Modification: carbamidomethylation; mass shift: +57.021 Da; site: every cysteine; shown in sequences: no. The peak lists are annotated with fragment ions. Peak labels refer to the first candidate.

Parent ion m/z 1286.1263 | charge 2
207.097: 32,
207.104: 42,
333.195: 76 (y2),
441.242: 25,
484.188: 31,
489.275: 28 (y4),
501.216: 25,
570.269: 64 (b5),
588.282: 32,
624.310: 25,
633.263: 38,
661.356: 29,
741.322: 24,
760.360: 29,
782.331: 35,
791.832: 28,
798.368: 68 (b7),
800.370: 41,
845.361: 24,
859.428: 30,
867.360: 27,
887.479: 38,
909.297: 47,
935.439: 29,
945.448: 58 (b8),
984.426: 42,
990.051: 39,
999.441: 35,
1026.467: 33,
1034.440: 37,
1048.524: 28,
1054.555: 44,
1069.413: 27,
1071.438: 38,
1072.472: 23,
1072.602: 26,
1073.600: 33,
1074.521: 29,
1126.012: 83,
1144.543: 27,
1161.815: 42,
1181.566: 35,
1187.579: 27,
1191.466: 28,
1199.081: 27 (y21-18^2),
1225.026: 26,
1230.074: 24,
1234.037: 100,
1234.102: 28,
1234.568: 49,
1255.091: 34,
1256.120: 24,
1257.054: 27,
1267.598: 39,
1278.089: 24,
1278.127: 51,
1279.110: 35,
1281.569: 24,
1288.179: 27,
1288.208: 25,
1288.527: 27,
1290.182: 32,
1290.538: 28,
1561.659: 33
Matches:
#1 RNPSDIDFILQAPDQQDEGVWK, tentative
Measured neutral mass: 2570.238 Da

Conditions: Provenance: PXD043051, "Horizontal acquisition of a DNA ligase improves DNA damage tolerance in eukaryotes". In terms of species, the sample is from Adineta vaga. Conditions of this sample: material: whole animal soluble protein extract. The digest was prepared with trypsin. MS/MS acquired on timsTOF Pro.